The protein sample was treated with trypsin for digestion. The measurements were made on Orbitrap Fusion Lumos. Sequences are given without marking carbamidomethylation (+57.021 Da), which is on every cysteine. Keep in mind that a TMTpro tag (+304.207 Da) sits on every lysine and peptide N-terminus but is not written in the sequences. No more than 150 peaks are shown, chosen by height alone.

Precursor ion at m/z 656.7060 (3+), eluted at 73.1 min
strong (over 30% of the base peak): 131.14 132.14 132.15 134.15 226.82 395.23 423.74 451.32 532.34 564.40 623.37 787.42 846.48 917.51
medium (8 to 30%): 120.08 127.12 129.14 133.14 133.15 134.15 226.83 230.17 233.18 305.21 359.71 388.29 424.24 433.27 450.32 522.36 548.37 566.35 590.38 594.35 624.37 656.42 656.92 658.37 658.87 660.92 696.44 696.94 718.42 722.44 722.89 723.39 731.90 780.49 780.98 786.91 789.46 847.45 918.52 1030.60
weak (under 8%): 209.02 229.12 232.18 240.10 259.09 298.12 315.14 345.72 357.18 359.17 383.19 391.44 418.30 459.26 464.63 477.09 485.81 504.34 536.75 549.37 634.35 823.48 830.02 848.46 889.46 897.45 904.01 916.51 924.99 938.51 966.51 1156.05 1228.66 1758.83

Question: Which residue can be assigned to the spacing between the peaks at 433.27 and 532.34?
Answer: Taking the difference yields 99.07, in agreement with valine (V), residue mass 99.07.

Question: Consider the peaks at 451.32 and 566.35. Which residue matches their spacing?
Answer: Spacing 115.03 -> aspartate (D), residue mass 115.03.

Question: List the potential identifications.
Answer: QVWAGAIDTVGDK [near certain]

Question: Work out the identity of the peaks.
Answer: 127.12 reporter ion, 129.14 reporter ion, 131.14 reporter ion, 132.14 reporter ion, 132.15 reporter ion, 133.14 reporter ion, 133.15 reporter ion, 134.15 reporter ion, 134.15 reporter ion, 305.21 whole tag, 315.14 internal WAG, 357.18 internal GAID, 433.27 b1, 451.32 y1, 504.34 a2, 532.34 b2, 566.35 y2, 623.37 y3, 624.37 y3 M+1, 718.42 b3, 722.44 y4, 789.46 b4, 823.48 y5, 846.48 b5, 917.51 b6, 918.52 b6 M+1, 938.51 y6, 1030.60 b7, 1228.66 b9-H2O

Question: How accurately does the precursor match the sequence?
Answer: The theoretical value, m/z 656.7064, yields a relative error of -0.6 ppm.